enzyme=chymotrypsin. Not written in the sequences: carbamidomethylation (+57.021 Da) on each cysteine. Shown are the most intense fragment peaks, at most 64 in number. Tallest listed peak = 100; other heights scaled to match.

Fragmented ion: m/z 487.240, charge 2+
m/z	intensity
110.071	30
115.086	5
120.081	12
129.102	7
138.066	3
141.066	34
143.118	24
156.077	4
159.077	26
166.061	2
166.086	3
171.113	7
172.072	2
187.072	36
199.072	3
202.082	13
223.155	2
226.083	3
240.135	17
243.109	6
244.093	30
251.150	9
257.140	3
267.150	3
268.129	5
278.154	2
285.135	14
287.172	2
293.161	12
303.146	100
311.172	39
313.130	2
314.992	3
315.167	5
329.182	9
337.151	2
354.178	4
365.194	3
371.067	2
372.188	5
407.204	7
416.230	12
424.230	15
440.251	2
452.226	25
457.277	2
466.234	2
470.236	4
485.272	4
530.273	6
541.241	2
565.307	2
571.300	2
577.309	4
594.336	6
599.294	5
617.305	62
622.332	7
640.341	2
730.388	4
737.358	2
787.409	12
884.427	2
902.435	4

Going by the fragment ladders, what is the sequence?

Neutral mass 972.465 Da (precursor m/z 487.240, 2+).

y-ion ladder, read starting at the C-terminus, from H2O plus a proton (19.018):
y1 166.086: +147.068 = F
y2 303.146: +137.060 = H
y3 416.230: +113.084 = L/I
y4 530.273: +114.043 = N
y5 617.305: +87.032 = S
y6 730.388: +113.083 = L/I
y7 787.409: +57.021 = G
y8 902.435: +115.026 = D
Whole peptide (MH+) minus the last y ion: 71.04 = A

b series, N-terminal end first, starting from the mass of a proton (1.007):
b? 187.072: +186.065 = a gap (could be W, or A + D, or E + G, in either order)
b? 244.093: +57.021 = G

The match is the peptide ADGISNIHF. Its calculated mass is 972.466 Da. The masses do not tell L from I, so that choice is not read from the ladders.

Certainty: confident, 99%
Annotated peaks: 110.07 -> imm. H, 120.08 -> imm. F, 143.12 -> int. GI-CO, 159.08 -> a2, 166.09 -> y1, 171.11 -> int. GI, 187.07 -> b2, 202.08 -> int. SN, 223.16 -> int. IH-CO, 226.08 -> b3-H2O, 244.09 -> b3, 251.15 -> int. IH, 285.14 -> y2-H2O, 303.15 -> y2, 315.17 -> int. ISN, 365.19 -> int. NIH, 372.19 -> int. GISN, 416.23 -> y3, 452.23 -> int. SNIH, 530.27 -> y4, 599.29 -> y5-H2O, 617.31 -> y5, 730.39 -> y6, 787.41 -> y7, 884.43 -> y8-H2O, 902.44 -> y8